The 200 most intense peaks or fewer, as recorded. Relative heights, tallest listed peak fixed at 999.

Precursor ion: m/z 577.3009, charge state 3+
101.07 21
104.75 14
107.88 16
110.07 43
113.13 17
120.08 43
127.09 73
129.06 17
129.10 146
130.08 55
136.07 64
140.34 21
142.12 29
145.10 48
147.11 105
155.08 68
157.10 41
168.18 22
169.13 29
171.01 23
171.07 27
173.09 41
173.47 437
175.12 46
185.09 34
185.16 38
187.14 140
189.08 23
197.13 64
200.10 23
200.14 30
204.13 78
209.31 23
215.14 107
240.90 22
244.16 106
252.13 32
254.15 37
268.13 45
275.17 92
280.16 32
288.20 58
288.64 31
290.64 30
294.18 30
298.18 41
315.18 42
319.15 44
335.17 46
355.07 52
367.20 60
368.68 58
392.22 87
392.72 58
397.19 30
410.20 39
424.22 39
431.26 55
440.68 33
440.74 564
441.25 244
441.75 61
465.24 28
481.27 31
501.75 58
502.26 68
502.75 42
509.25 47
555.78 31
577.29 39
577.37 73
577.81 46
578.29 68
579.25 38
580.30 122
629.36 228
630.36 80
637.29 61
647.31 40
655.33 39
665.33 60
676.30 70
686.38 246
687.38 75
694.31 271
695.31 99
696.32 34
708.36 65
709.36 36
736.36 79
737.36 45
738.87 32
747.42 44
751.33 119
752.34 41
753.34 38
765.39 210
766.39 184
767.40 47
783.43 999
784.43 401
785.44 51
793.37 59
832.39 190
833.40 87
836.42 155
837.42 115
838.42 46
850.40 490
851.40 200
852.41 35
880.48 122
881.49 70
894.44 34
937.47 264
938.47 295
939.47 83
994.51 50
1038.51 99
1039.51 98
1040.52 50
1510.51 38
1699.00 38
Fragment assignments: 783.43 = y9, 440.74 = y10++, 850.40 = b11, 784.43 = y9 iso1, 686.38 = y8, 441.25 = y10++ iso1, 629.36 = y7, 851.40 = b11 iso1, 832.39 = b11-H2O, 129.10 = a2, 880.48 = y10, 147.11 = y1, 275.17 = y3, 392.22 = y9++, 833.40 = b11-H2O iso1, 630.36 = y7 iso1, 736.36 = b9, 204.13 = y2, 687.38 = y8 iso1, 127.09 = GP-CO internal, 881.49 = y10 iso1, 155.08 = GP internal, 708.36 = a9, 441.75 = y10++ iso2, 367.20 = b4, 665.33 = b8, 793.37 = b10, 392.72 = y9++ iso1, 130.08 = y1-NH3, 431.26 = y5, 785.44 = y9 iso2, 994.51 = y12, 737.36 = b9 iso1, 268.13 = GPP(ox) internal, 315.18 = y7++, 157.10 = b2, 647.31 = b8-H2O, 424.22 = b5, 410.20 = PGPTG internal, 254.15 = b3, 709.36 = a9 iso1, 185.09 = PS internal, 252.13 = GPP internal, 738.87 = y18++, 171.07 = P(ox)G internal, 101.07 = GA-CO internal, 129.06 = GA internal
Candidates, best first:
1. VGPP(ox)GPSGAGGPPGPTGVAGK 90%
Monoisotopic mass: 1728.8795 Da; Precursor mass error: +0.8 ppm; Matched intensity: 53%; Cleavages seen: 15 of 20; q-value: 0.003; Neutral mass: 1728.881 Da; Residues the ladder does not order: V1-G2, P6-G8, P15-T16, G17-V18

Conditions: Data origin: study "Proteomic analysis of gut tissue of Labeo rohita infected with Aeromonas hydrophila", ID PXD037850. The biological source of the sample is Labeo rohita. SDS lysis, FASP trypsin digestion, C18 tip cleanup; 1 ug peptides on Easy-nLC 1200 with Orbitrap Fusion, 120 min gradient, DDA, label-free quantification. Sample conditions: material: intestine tissue; treatment: vehicle (PBS injection); time: 48 hours post infection. Protease: trypsin. Instrument: Orbitrap Fusion; fragmentation: HCD.